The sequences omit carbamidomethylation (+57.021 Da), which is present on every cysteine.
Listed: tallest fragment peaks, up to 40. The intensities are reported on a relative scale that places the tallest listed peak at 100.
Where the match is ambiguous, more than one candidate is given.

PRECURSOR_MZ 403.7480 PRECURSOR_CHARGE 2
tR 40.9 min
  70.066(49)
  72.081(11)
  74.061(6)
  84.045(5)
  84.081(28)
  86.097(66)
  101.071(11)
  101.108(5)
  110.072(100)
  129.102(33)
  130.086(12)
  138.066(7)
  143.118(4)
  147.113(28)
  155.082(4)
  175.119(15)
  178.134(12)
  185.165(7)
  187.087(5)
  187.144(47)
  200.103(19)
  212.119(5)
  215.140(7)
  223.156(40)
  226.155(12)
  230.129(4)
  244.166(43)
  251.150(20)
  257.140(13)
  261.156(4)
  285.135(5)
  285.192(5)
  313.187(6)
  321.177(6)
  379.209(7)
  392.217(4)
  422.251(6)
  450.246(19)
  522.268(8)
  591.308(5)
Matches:
- HIGAALPK - 0.99
Precursor error: +0.5 ppm
Cleavages seen: 5 of 7
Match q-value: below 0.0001
Precursor neutral mass: 805.481 Da
Order not fixed by the main ion series: H1-I2, G3-A4
Explained peaks:
  70.066(49) "imm. P"
  72.081(11) "n/a"
  74.061(6) "n/a"
  84.045(5) "n/a"
  84.081(28) "imm. K-NH3"
  86.097(66) "imm. L/I"
  101.071(11) "n/a"
  101.108(5) "imm. K"
  110.072(100) "imm. H"
  129.102(33) "y1-H2O"
  130.086(12) "y1-NH3"
  138.066(7) "n/a"
  143.118(4) "n/a"
  147.113(28) "y1"
  155.082(4) "n/a"
  175.119(15) "n/a"
  178.134(12) "n/a"
  185.165(7) "n/a"
  187.087(5) "n/a"
  187.144(47) "n/a"
  200.103(19) "GAA internal"
  212.119(5) "n/a"
  215.140(7) "n/a"
  223.156(40) "a2"
  226.155(12) "y2-H2O"
  230.129(4) "n/a"
  244.166(43) "y2"
  251.150(20) "b2"
  257.140(13) "n/a"
  261.156(4) "n/a"
  285.135(5) "n/a"
  285.192(5) "n/a"
  313.187(6) "IGAA internal"
  321.177(6) "n/a"
  379.209(7) "b4"
  392.217(4) "n/a"
  422.251(6) "a5"
  450.246(19) "b5"
  522.268(8) "n/a"
  591.308(5) "n/a"

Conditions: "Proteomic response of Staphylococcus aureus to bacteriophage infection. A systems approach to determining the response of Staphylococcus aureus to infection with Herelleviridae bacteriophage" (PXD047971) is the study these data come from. The sample analysed here came from Staphylococcus aureus. Recorded for this sample: strain: SA191REV (sequence type 239); material: cells; medium: LB. Protein cleavage by trypsin. Instrument: Q Exactive HF.